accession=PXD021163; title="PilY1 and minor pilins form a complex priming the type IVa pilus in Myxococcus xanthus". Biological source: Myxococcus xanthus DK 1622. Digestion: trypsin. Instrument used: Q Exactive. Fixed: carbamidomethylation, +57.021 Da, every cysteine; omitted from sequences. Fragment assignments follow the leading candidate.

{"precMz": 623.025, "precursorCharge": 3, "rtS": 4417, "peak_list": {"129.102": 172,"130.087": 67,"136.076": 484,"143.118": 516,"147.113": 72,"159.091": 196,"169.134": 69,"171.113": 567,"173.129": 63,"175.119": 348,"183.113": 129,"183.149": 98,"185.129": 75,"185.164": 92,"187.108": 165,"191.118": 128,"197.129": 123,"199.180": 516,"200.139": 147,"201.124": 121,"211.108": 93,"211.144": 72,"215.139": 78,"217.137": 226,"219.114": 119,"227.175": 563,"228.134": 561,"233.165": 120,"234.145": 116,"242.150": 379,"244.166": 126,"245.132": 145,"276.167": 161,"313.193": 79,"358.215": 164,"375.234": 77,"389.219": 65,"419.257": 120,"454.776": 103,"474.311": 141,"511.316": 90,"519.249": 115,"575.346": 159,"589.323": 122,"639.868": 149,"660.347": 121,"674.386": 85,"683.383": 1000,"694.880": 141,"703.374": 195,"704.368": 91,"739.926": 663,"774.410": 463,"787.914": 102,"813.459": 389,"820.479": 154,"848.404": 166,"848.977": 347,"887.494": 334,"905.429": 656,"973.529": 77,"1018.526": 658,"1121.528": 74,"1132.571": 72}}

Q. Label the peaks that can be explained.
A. 175.119 (y1 +R); 419.257 (y7++); 454.776 (y8++ +A); 511.316 (y9++ +L); 575.346 (y10++ +Q); 639.868 (y11++ +E); 683.383 (y12++ +S); 739.926 (y13++ +L); 813.459 (y14++ +F); 848.977 (y15++ +A); 171.113 (b2 +GL); 242.150 (b3 +A); 389.219 (b4 +F); 820.479 (y7-NH3); 143.118 (a2)

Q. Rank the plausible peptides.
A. GLAFLSEQLAPARPLQR
Match confidence: 99%

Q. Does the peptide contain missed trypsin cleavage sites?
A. Zero.

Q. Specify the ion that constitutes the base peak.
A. m/z 683.383 corresponds to y12++, i.e. the last 12 residues (SEQLAPARPLQR), charge 2+.

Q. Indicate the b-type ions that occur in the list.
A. b2, b3 and b4.